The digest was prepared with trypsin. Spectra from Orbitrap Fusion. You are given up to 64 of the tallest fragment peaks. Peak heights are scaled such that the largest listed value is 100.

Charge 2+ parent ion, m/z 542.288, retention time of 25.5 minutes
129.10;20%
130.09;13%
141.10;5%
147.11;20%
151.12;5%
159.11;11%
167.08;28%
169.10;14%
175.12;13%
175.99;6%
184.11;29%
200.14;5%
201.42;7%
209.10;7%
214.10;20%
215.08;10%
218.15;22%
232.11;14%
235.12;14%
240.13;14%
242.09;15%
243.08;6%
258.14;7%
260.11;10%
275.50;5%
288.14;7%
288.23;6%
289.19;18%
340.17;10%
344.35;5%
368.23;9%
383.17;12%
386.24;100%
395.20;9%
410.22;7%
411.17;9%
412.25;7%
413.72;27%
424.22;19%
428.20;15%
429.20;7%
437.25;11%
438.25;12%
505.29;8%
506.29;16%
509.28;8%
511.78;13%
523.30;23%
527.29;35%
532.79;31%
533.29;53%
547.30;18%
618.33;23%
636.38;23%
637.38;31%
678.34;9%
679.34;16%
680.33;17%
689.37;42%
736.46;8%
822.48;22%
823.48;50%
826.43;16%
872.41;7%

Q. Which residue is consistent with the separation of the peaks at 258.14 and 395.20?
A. They sit 137.06 apart, and that matches histidine (H) (residue mass 137.06).

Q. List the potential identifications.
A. ASVHAAPQFR [99%]

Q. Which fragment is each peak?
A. 175.12 is y1, 547.30 is y4, 618.33 is y5, 689.37 is y6, 826.43 is y7, 413.72 is y7²⁺, 258.14 is b3, 395.20 is b4, 240.13 is b3-H2O, 533.29 is precursor-H2O²⁺

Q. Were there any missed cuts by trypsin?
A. None present.

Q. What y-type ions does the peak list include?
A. y1, y4, y5, y6 and y7.

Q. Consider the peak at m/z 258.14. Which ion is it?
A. That's b3 at m/z 258.14, in other words the first 3 residues (ASV), charge 1+.

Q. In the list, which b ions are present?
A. b3 and b4.